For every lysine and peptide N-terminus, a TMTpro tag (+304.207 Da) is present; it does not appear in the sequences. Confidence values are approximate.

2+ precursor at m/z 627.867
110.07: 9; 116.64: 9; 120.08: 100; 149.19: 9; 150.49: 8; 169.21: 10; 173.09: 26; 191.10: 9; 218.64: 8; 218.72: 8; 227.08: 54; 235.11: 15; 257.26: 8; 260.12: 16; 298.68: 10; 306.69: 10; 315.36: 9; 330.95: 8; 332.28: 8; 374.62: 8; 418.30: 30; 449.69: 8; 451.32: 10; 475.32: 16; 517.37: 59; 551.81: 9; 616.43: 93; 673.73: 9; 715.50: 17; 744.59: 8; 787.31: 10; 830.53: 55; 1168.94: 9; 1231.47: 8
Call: LVVVDFSAT
Assignment confidence: 99%
Other candidates: none in contention
Chemical formula: C52[13C]7H96N10[15N]2O17
Cleavage: one end was not made by the enzyme
Annotation:
immonium F	120.08
y2-H2O	173.09
y2	191.10
int(FS)	235.11
y3-H2O	260.12
b1	418.30
b2	517.37
b3	616.43
b4	715.50
b5	830.53

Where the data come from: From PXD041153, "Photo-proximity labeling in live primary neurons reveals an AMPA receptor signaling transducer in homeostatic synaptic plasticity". Antibody-directed photo-proximity biotinylation in live neurons, streptavidin enrichment, digestion, TMT labelling and fractionation; nanoLC C18 120 min gradient on Orbitrap Exploris 480 with FAIMS (-50/-57/-64 V), positive DDA, HCD. Recorded for this sample: organism: Rattus norvegicus; material: primary neurons. The peptides result from digestion with trypsin. Mass spectrometer used: Orbitrap Exploris 480. These are deconvoluted peaks, so an ion of higher charge, the precursor included, can appear at its 1+ m/z.